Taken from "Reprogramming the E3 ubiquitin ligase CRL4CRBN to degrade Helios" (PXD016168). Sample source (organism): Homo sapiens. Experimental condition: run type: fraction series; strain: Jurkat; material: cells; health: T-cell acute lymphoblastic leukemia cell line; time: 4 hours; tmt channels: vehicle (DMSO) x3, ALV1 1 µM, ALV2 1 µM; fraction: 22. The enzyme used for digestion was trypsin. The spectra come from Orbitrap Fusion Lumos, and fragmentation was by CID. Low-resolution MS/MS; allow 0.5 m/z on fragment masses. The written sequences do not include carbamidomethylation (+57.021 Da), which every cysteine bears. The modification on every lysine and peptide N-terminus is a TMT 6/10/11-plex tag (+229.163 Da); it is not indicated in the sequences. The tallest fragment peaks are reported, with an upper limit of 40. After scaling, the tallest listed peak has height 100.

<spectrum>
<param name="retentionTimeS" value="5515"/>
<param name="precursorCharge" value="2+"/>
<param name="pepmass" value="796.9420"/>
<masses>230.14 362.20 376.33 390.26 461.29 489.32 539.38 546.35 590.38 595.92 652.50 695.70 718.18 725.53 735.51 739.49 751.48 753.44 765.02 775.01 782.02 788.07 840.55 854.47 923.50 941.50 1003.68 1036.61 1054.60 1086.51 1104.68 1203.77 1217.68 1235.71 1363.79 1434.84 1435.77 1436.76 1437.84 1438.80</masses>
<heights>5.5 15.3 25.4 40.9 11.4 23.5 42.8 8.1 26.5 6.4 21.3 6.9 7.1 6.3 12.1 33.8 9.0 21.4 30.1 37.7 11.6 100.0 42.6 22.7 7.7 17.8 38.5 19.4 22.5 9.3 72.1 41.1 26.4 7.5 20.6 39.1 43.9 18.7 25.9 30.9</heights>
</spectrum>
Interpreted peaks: 376.33 y1; 539.38 y2; 652.50 y3; 739.49 y4; 840.55 y5; 1003.68 y6; 1104.68 y7; 1203.77 y8; 390.26 b1; 489.32 b2; 590.38 b3; 753.44 b4; 854.47 b5; 941.50 b6; 1054.60 b7; 1217.68 b8; 735.51 b4-H2O; 923.50 b6-H2O; 1036.61 b7-H2O; 362.20 a1; 461.29 a2; 725.53 a4; 788.07 precursor-H2O^2+
Proposed sequence: CVTYTSLYK - near certain, 99%
Formula: C67[13C]8H119N13[15N]2O20S; Precursor mass error: +0.6 ppm; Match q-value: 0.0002; Source protein: Tripartite motif-containing protein 26 (TRIM26, Q12899); Neutral mass: 1591.869 Da; Order not shown by the fragments: none